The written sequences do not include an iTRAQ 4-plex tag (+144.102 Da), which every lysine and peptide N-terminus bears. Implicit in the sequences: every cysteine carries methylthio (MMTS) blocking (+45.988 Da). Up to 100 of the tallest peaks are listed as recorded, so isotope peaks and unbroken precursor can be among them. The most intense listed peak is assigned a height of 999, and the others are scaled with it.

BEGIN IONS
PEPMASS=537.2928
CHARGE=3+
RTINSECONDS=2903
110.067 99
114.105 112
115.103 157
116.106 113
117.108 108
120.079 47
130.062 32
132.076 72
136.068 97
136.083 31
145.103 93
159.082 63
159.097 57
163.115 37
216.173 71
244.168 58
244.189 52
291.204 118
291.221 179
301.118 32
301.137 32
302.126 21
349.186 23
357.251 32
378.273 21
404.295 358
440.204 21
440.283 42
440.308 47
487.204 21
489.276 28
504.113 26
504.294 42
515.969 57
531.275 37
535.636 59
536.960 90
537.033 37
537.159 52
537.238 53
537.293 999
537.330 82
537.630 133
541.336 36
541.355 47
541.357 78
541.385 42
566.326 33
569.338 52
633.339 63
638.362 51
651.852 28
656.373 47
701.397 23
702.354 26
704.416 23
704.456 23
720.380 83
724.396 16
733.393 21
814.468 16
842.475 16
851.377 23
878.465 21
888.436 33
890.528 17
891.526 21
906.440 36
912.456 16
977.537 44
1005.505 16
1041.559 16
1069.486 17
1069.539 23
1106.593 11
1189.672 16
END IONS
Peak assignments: 404.295 -> y(2) +LK, 541.357 -> y(3) +H, 704.416 -> y(4) +Y, 977.537 -> y(6) +SW, 489.276 -> y(6) 2+, 1106.593 -> y(7) +E, 504.294 -> b(3) +VLM[Oxidation], 633.339 -> b(4) +E, 720.380 -> b(5) +S, 906.440 -> b(6) +W, 569.338 -> b(4)-CH4SO, 656.373 -> b(5)-CH4SO, 702.354 -> b(5)-H2O, 888.436 -> b(6)-H2O, 537.293 -> precursor 3+, 487.204 -> int. WYH, 114.105 -> tag reporter, 115.103 -> tag reporter, 116.106 -> tag reporter, 117.108 -> tag reporter, 537.630 -> precursor 3+ isotope
ID: VLM[Oxidation]ESWYHLK
Assignment confidence: 0.99
Mods: oxidation on M3
Molecular formula: C70[13C]6H116N16[15N]2O18S
Precursor error: -0.7 ppm
Cleavages seen: 6 of 9
Measured neutral mass: 1608.857 Da
Order not fixed by the main ion series: V1-M3, L9-K10

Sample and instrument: Sampled organism(s): Arabidopsis thaliana. Experimental condition: material: root; fraction: SCX fraction 48. The proteins had been digested by trypsin. Instrument: TripleTOF 5600.